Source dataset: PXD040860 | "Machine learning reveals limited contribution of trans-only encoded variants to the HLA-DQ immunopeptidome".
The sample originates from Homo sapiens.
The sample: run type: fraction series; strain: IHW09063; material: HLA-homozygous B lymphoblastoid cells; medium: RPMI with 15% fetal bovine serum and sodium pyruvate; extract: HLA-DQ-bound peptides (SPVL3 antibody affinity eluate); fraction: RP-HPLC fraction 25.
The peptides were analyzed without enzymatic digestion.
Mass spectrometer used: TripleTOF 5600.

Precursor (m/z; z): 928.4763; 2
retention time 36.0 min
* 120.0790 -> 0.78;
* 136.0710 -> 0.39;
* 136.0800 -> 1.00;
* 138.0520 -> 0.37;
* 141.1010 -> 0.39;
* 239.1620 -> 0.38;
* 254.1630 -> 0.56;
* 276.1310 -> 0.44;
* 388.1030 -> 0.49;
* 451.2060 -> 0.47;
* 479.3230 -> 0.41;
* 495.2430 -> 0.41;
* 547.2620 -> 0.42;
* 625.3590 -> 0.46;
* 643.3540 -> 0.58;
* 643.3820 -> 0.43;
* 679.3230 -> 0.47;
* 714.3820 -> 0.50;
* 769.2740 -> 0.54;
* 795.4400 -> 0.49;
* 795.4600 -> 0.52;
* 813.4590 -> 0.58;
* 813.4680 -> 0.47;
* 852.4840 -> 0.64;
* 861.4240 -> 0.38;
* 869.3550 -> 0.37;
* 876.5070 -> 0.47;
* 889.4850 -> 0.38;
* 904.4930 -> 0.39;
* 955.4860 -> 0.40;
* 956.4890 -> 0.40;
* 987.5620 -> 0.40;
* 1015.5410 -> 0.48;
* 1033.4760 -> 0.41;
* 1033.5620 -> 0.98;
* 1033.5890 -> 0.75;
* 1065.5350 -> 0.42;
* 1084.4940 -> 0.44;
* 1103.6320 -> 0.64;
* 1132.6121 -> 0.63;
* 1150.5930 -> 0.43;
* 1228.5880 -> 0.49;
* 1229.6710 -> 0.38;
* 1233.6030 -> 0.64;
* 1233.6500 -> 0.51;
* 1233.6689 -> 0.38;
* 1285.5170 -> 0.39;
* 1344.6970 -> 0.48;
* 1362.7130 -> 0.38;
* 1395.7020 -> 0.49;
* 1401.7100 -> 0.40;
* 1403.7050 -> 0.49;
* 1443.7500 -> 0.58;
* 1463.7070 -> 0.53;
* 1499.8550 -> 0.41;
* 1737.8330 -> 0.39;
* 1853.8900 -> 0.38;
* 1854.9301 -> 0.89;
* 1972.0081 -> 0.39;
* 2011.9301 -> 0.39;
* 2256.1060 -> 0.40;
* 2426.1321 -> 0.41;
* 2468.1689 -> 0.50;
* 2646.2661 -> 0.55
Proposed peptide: EPRFIAVGYVDDTQFV
Conf.: 90%
PTMs: none
Calculated mass: 1854.9152 Da
Precursor mass error: +12.3 ppm
Explained intensity: 21%
Cleavages seen: 6 of 15
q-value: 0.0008
Taxon: Homo sapiens
Assignments: b5 = 643.3540; b6 = 714.3820; b7 = 813.4590; b9 = 1033.5620; b10 = 1132.6121; b13 = 1463.7070; b7-H2O = 795.4600; b8-H2O = 852.4840; b9-H2O = 1015.5410; b15-NH3^2 = 861.4240; imm(F) = 120.0790